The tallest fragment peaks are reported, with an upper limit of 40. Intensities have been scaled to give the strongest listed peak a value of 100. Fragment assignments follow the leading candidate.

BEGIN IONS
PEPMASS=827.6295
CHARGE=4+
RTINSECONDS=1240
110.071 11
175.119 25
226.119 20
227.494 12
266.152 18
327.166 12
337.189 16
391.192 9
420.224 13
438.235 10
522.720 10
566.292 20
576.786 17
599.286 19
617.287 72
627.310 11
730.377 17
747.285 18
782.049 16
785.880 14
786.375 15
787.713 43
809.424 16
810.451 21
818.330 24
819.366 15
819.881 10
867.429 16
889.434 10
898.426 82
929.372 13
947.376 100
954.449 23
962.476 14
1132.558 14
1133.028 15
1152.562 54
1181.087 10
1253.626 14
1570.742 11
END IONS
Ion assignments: [(947.376, "b8"), (898.426, "y16^2"), (617.287, "y5"), (1152.562, "y10"), (787.713, "y22^3"), (175.119, "y1"), (818.330, "b7"), (954.449, "y8"), (566.292, "PPAATQ internal"), (226.119, "QP internal"), (599.286, "y16^3"), (266.152, "PPA internal"), (747.285, "b6"), (730.377, "y6"), (576.786, "y10^2"), (867.429, "y7"), (337.189, "PPAA internal"), (786.375, "y14^2+i"), (785.880, "y14^2"), (1253.626, "y11"), (1132.558, "y21^2"), (929.372, "b8-H2O"), (327.166, "TQP internal"), (1570.742, "y14"), (110.071, "imm(H)"), (627.310, "y11^2"), (1181.087, "y22^2"), (438.235, "PPAAT internal"), (522.720, "b9^2"), (889.434, "y16-H2O^2"), (391.192, "y3")]
Best candidate: KC(cam)EAEEAEPPAATQPQTSETPTSHLPESER (very likely, 90%)
Mods: carbamidomethylation on C2
Molecular formula: C136H215N39O55S
Monoisotopic mass: 3306.4946 Da
Matched intensity: 85%
Backbone bonds with an ion: 14 of 29
Protein: Apoptotic chromatin condensation inducer 1 (ACIN1, A0ABI0NNR2)
Protein positions: 725-754
Precursor neutral mass: 3306.489 Da
Order not fixed by the main ion series: K1-E6, P10-Q14, P15-Q16, T17-E19, P21-T22, P26-E27, S28-E29

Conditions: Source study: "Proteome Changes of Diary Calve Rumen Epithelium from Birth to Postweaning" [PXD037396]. organism=Bos taurus. Recorded for this sample: strain: Holstein; material: rumen epithelium. The protease used was trypsin. Instrument used: Q Exactive HF. Fragmentation used: HCD.